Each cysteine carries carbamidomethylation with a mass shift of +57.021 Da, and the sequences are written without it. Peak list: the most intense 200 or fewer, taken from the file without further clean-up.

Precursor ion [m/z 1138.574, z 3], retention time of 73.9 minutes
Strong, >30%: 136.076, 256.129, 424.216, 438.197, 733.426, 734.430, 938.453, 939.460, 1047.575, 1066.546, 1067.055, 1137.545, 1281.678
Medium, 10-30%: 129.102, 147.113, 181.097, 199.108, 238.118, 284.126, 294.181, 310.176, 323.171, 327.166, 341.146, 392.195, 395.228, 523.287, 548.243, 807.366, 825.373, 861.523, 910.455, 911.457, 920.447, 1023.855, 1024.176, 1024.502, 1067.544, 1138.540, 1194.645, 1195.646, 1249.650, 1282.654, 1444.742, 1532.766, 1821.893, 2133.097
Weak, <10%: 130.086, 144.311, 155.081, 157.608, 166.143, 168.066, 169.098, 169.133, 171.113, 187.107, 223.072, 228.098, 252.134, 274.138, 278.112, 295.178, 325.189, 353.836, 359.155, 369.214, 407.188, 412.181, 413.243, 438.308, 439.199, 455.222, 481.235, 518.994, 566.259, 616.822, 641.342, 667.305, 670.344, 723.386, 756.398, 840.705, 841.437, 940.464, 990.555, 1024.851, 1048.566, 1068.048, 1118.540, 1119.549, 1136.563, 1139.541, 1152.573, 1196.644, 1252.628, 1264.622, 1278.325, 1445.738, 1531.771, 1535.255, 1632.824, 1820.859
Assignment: VSSAPGPADQTTGIPTITSTSYSFGEKPIVNYK - 0.99
Formula: C152H237N37O52
Intensity explained: 49%
Backbone bonds with an ion: 18 of 32
Source protein: Centrosome-associated protein ALMS1 (ALMS1, Q8TCU4)
Order not shown by the fragments: V1-S2, P5-Q10, T11-I14, P15-S19, P28-I29
Peak annotations:
y1	147.11
y2	310.18
y3	424.22
y4	523.29
y6	733.43
y7	861.52
y8	990.56
y9	1047.58
y10	1194.65
y11	1281.68
y11²⁺	641.34
y12	1444.74
y13	1531.77
y14	1632.82
y19²⁺	1066.55
y23²⁺	1252.63
y29²⁺	1535.26
b2	187.11
b3	274.14
y1-H2O	129.10
y1-NH3	130.09
y3-NH3	407.19
b2-H2O	169.10
b3-H2O	256.13
b4-H2O	327.17
b6-H2O	481.24
b14-H2O	1264.62
int(PGP)	252.13
int(APGP)	323.17
int(GPAD)	341.15
int(TGIP)	369.21
int(PADQ)	412.18
int(PGPAD)	438.20
int(KPIV)	438.31
int(PGPADQ)	566.26
immonium Y	136.08
int(PGPAD)+i	439.20
y6+i	734.43
y19²⁺+i	1067.06
y10+i	1195.65
y10+2i	1196.64
y12+i	1445.74

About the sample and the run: Biological source: Homo sapiens. Centrosomes purified from human material in two independent preparations; proteins analysed by nanoLC-MS/MS on a Q Exactive. Conditions of this sample: material: purified centrosomes; extract: centrosome fraction; method: nanoLC-MS/MS, Q Exactive. The digesting enzyme was trypsin. Method used for fragmentation: HCD.